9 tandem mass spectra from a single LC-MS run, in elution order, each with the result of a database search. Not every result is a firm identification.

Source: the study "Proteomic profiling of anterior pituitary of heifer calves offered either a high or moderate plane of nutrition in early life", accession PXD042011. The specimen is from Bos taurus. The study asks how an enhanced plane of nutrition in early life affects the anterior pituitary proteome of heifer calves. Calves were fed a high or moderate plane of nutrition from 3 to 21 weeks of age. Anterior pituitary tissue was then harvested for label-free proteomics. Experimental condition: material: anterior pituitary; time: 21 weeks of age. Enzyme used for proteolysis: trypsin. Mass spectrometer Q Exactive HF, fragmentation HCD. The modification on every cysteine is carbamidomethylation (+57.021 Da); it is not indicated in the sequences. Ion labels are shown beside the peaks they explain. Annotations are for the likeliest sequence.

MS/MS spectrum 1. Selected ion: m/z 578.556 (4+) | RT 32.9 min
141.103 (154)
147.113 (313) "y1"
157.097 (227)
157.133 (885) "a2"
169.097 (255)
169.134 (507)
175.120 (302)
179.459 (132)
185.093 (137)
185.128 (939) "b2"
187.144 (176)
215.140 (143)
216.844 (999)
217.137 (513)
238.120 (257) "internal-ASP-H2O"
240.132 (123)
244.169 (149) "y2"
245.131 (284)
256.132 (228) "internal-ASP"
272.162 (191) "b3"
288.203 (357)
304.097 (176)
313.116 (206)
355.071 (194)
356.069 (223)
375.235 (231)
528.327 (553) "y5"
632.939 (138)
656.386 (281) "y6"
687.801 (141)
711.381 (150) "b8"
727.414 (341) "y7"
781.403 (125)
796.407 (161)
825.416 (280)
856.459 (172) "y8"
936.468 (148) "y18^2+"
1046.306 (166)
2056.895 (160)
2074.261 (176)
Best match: LASPAAAEKPDLAGYEAQGARPK
Reliability: probable
Molecular formula: C101H163N29O33; Monoisotopic mass: 2310.1968 Da; Bond coverage: 10 of 22; Source protein: G-protein-signaling modulator 1 (GPSM1, A0A3Q1MKT3); Position in protein: 414-436; Precursor neutral mass: 2310.195 Da; Order not shown by the fragments: L1-A2, P4-A5, A6-E8, K9-Y15, G19-R21

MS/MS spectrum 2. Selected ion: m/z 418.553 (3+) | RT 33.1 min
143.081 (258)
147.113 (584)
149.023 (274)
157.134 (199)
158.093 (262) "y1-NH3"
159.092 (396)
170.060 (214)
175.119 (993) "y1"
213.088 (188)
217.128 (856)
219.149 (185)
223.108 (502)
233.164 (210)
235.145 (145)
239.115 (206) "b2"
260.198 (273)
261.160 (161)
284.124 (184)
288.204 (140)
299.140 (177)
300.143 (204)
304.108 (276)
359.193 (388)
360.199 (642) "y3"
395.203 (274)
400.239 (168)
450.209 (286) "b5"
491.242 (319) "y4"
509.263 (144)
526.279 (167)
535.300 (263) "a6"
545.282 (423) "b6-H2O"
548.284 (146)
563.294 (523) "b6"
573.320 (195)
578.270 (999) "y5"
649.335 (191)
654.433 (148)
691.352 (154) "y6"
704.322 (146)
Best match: HTGPGLLSMANR
Reliability: secure
Molecular formula: C52H88N18O16S; Monoisotopic mass: 1252.6346 Da; Bond coverage: 7 of 11; Source protein: E3 SUMO-protein ligase RanBP2 (RANBP2, P48820); Position in protein: 1013-1024; Precursor neutral mass: 1252.637 Da; Order not shown by the fragments: H1-T2, G3-G5, A10-N11

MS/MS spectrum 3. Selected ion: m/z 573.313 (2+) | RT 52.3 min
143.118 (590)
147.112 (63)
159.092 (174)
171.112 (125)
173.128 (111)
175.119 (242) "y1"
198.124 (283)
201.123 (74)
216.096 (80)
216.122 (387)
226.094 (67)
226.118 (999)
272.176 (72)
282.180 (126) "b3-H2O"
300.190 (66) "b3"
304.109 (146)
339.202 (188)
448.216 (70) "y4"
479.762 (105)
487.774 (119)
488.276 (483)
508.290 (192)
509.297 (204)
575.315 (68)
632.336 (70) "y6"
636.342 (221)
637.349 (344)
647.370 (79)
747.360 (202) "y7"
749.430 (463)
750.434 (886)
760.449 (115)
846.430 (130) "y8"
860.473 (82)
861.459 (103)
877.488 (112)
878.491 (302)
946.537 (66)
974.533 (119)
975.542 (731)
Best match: VSLVDLAGSER
Reliability: probable
Molecular formula: C48H84N14O18; Monoisotopic mass: 1144.6088 Da; Bond coverage: 5 of 10; Precursor neutral mass: 1144.611 Da; Order not shown by the fragments: V1-L3, L6-A7, G8-E10
Apparently also in the isolation window: AVPQLQGYLR (2+), giving 171.11 -> b2; 508.29 -> y4; 636.34 -> y5; 749.43 -> y6; 877.49 -> y7

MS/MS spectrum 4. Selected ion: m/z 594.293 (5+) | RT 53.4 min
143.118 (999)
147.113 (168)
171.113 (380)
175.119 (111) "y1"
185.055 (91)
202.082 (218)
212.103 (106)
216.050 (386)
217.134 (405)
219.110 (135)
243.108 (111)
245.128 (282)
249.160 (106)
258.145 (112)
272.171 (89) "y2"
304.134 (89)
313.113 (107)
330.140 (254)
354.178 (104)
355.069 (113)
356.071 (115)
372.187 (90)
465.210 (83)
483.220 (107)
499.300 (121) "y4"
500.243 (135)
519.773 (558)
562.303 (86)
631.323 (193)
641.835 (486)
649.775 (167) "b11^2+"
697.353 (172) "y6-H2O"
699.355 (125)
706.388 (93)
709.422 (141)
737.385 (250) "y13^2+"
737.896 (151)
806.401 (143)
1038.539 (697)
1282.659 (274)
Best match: RGWDSSHEDDLPVYLARPGTTDQVPR
Reliability: uncertain
Precursor neutral mass: 2966.429 Da
Apparently also in the isolation window: GISNQPFPELHCAALK (3+), giving 147.11 -> y1; 171.11 -> b2; 258.15 -> b3; 372.19 -> b4; 500.24 -> b5; 562.30 -> y5; 699.36 -> y6; 1038.54 -> y9; 1282.66 -> y11

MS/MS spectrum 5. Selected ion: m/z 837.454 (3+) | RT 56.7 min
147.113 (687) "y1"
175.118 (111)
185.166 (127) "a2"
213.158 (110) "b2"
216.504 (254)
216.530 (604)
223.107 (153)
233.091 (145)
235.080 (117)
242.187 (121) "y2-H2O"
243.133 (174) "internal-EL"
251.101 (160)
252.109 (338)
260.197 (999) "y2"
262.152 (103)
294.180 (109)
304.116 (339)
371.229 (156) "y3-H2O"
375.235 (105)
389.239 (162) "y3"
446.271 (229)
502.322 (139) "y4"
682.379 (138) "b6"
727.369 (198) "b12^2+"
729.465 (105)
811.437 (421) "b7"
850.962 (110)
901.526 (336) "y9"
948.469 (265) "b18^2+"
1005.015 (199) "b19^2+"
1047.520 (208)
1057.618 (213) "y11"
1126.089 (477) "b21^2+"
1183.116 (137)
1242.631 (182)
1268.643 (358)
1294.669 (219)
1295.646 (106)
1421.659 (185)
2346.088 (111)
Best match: IVSRPEELREEDVGTGAGLLEIK
Reliability: probable
Molecular formula: C108H184N30O38; Monoisotopic mass: 2509.3388 Da; Bond coverage: 10 of 22; Source protein: T-complex protein 1 subunit gamma (CCT3, Q3T0K2); Position in protein: 331-353; Precursor neutral mass: 2509.340 Da; Order not shown by the fragments: I1-V2, S3-E6, L8-D12, V13-G14, T15-G18

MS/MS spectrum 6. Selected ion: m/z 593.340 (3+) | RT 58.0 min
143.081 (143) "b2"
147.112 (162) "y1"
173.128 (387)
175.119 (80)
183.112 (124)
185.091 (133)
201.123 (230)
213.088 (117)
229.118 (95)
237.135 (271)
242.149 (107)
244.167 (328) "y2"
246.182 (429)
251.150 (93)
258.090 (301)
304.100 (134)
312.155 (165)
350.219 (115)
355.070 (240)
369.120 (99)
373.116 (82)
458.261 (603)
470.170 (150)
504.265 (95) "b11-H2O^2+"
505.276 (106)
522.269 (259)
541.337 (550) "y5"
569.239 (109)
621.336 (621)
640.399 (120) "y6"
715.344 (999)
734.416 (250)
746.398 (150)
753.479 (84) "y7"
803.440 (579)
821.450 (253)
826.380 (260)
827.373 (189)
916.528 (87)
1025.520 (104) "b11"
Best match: AASPAKPSSLDLVPSLPK
Reliability: probable
Molecular formula: C80H136N20O25; Monoisotopic mass: 1776.9985 Da; Bond coverage: 6 of 17; Source protein: Synaptopodin (SYNPO, E1BA93); Position in protein: 830-847; Precursor neutral mass: 1776.998 Da; Order not shown by the fragments: S3-D11, P14-L16
Apparently also in the isolation window: VHLGDVISIQPCPDVK (3+), giving 237.14 -> b2; 246.18 -> y2; 350.22 -> b3; 458.26 -> y4; 522.27 -> b5; 621.34 -> b6; 715.34 -> y6; 734.42 -> b7; 821.45 -> b8

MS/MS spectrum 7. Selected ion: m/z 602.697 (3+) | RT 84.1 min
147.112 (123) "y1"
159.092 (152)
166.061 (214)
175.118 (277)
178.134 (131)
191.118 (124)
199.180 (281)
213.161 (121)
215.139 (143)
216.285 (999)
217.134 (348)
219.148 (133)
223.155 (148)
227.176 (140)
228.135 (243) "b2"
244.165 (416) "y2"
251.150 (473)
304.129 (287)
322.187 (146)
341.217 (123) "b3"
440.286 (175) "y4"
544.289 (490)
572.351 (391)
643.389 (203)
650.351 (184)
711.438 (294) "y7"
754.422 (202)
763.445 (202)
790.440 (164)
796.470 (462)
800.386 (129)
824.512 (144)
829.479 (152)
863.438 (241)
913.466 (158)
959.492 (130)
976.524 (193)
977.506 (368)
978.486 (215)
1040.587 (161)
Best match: QVLSTPGTVVLGTIPVPK
Reliability: probable
Molecular formula: C83H144N20O24; Monoisotopic mass: 1805.0662 Da; Bond coverage: 6 of 17; Source protein: Nucleoside-triphosphatase, cancer-related (NTPCR, A0AAA9S132); Position in protein: 193-210; Precursor neutral mass: 1805.069 Da; Order not shown by the fragments: Q1-V2, S4-L11, G12-I14, P15-V16

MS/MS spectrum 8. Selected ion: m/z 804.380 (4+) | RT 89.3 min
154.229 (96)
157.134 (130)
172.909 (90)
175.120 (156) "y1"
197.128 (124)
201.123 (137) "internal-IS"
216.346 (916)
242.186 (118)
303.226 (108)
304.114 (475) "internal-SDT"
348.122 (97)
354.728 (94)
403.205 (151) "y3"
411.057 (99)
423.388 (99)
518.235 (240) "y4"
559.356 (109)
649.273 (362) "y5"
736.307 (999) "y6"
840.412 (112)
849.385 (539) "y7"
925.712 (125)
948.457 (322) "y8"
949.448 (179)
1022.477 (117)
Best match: QLYEEEIREMQSQISDTSVVLSMDNNR
Reliability: probable
Molecular formula: C132H216N38O51S2; Monoisotopic mass: 3213.4918 Da; Bond coverage: 7 of 26; Source protein: Keratin, type II cytoskeletal 8 (LOC515823, F1MU12); Position in protein: 233-259; Precursor neutral mass: 3213.491 Da; Order not shown by the fragments: Q1-V19

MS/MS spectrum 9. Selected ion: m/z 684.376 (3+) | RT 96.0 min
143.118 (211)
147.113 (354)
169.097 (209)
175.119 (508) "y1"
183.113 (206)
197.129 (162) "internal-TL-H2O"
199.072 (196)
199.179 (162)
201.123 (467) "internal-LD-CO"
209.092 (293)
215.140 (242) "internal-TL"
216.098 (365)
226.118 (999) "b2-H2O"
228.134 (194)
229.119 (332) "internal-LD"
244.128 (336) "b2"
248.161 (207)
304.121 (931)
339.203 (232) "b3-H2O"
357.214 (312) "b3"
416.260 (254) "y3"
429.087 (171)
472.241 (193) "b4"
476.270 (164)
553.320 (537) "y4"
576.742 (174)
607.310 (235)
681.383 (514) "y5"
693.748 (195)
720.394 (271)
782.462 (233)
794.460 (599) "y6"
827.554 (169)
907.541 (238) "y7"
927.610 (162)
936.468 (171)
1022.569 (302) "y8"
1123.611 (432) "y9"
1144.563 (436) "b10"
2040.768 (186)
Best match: DKLDLETLTDILQHQIR
Reliability: secure
Molecular formula: C89H151N25O30; Monoisotopic mass: 2050.1059 Da; Bond coverage: 11 of 16; Source protein: Arylamine N-acetyltransferase 1 (NAT1, Q1JPA6); Position in protein: 17-33; Precursor neutral mass: 2050.106 Da; Order not shown by the fragments: D1-K2, L5-L8, Q15-I16